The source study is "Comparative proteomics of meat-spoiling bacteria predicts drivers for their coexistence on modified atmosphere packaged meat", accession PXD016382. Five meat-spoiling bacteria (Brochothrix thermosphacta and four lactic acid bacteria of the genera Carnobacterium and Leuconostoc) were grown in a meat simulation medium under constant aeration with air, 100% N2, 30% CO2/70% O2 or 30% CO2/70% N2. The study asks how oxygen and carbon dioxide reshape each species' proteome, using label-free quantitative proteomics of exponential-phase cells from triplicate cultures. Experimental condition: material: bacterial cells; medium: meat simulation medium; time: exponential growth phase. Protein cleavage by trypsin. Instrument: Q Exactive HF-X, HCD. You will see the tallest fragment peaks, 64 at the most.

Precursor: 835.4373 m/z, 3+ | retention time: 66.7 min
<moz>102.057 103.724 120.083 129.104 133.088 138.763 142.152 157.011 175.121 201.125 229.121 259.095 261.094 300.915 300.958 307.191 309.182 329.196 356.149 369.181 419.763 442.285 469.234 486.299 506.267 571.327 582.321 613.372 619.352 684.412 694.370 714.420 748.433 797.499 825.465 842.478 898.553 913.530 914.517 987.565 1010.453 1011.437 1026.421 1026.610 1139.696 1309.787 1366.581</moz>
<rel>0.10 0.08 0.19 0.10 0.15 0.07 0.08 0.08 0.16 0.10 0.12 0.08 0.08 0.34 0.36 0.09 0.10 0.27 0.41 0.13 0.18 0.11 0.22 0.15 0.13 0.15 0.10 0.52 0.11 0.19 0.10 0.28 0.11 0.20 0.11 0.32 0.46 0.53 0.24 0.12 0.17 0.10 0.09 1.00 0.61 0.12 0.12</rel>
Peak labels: 175.121 (y1 +R) | 613.372 (y5) | 307.191 (y5++) | 714.420 (y6 +T) | 842.478 (y7 +Q) | 913.530 (y8 +A) | 1026.610 (y9 +I) | 1139.696 (y10 +L) | 229.121 (b2 +VE) | 1010.453 (b8) | 825.465 (y7-NH3) | 201.125 (a2) | 356.149 (internal PEE) | 469.234 (internal ELPE) | 582.321 (internal PEELI) | 102.057 (imm. E) | 120.083 (imm. F)
Candidate: VEDFNYELPEELIAQTPLLDR [0.90]
Formula: C113H174N26O38
Theoretical neutral mass: 2503.2482 Da
Precursor mass error: +16.7 ppm
Share of listed intensity explained: 52%
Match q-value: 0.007
Protein's organism: Brochothrix thermosphacta
Observed mass: 2503.290 Da